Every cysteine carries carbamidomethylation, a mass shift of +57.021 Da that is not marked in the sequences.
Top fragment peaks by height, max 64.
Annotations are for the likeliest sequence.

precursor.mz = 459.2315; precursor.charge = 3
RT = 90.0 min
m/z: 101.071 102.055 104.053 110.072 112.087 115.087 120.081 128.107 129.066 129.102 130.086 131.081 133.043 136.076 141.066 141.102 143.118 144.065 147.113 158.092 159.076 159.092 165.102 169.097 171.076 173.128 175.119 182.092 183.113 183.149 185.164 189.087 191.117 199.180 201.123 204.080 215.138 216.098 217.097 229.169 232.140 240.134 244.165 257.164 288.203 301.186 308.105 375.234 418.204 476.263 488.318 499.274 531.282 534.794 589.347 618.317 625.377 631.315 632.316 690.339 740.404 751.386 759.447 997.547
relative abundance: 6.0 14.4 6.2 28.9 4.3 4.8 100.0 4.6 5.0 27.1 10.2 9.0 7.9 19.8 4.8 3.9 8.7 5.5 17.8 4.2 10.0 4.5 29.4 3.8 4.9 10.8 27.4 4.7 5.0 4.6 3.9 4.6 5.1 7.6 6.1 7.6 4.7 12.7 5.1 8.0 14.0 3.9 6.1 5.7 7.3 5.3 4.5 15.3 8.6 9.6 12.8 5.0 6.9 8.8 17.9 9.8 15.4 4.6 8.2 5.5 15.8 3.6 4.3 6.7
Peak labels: 175.119 (y1), 288.203 (y2), 375.234 (y3), 488.318 (y4), 625.377 (y5), 740.404 (y6), 997.547 (y9), 499.274 (y9 2+), 534.794 (y10 2+), 308.105 (b2), 158.092 (y1-NH3), 216.098 (internal AGS), 110.072 (H immonium), 112.087 (R-NH3 immonium), 120.081 (F immonium), 133.043 (C(cam) immonium)
Call: FCAGSIDHISIR
Probability correct: 0.99
Modifications: only the fixed ones
Precursor error: +0.9 ppm
Share of listed intensity explained: 41%
Cleavages seen: 8 of 11
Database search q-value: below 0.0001
Source protein: [F-actin]-monooxygenase MICAL2 (Mical2, Q8BML1)
Taxon: Mus musculus
Order not fixed by the main ion series: F1-C2, G4-I6

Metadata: Species sampled: Mus musculus. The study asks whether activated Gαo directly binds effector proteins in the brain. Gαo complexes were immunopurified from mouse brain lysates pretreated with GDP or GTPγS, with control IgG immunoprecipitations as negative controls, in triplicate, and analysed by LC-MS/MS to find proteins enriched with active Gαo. Recorded for this sample: material: whole brain lysate immunoprecipitate; treatment: anti-Gαo IP, GTPγS; dose: 100 µM nucleotide; extract: gel plug in-gel tryptic digest. The proteins had been digested by trypsin. The mass spectrometer used for acquisition was Q Exactive Plus.